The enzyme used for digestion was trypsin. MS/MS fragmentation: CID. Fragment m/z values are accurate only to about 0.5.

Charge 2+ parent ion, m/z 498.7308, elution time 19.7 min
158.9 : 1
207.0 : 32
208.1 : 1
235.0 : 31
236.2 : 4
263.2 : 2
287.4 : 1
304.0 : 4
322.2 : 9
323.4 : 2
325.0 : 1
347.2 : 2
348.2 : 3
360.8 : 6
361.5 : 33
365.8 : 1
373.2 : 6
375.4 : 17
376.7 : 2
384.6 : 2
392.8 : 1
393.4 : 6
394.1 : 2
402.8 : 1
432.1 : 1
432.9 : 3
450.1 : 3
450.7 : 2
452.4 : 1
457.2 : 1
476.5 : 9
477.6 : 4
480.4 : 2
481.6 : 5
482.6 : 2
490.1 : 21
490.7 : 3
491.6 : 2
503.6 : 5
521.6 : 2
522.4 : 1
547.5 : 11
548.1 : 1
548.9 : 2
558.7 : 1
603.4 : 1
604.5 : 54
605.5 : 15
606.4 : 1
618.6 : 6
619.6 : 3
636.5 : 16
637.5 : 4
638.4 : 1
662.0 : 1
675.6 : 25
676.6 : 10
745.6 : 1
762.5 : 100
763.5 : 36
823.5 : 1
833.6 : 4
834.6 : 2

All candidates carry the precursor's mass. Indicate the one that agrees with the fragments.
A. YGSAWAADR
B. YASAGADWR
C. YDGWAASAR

Answer: B

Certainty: 0.99
Fragment matches: {"a_2": 207.0, "b_3": 322.2, "y_2": 361.5, "b_4-H2O": 375.4, "b_4": 393.4, "y_3": 476.5, "y_3 iso1": 477.6, "precursor-H2O++": 490.1, "b_6-H2O": 503.6, "y_4": 547.5, "y_5": 604.5, "y_5 iso1": 605.5, "b_7-H2O": 618.6, "b_7-H2O iso1": 619.6, "b_7": 636.5, "b_7 iso1": 637.5, "y_6": 675.6, "y_6 iso1": 676.6, "y_7": 762.5, "y_7 iso1": 763.5, "y_8": 833.6, "y_8 iso1": 834.6}